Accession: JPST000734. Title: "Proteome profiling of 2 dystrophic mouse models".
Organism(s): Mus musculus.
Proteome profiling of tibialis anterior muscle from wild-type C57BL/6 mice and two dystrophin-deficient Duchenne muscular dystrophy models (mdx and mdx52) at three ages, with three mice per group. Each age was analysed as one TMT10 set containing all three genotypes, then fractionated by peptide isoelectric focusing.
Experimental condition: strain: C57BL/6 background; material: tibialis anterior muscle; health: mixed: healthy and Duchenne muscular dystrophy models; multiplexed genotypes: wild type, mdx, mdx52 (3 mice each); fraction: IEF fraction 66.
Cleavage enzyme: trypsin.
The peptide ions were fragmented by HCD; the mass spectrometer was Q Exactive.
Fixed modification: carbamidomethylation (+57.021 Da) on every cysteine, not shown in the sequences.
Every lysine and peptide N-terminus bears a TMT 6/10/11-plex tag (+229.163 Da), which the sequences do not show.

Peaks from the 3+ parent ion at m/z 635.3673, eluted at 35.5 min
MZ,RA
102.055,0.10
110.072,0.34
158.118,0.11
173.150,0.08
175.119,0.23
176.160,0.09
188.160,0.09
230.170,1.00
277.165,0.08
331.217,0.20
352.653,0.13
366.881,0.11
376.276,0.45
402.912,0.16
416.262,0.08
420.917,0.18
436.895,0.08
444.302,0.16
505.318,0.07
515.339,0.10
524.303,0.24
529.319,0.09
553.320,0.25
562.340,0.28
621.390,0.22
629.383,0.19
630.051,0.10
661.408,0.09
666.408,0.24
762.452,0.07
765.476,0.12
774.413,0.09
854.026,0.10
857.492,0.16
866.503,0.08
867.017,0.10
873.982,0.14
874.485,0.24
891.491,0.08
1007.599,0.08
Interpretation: TLANLDRETVGEK (99%)
Explained intensity: 47%
Order not shown by the fragments: L5-D6
Interpreted peaks:
230.170	whole tag
376.276	y1
562.340	y3
524.303	y7(2+)
331.217	b1
629.383	b4
857.492	b6
444.302	b2
515.339	b3
102.055	immonium E
661.408	y4
891.491	y6
762.452	y5
505.318	y2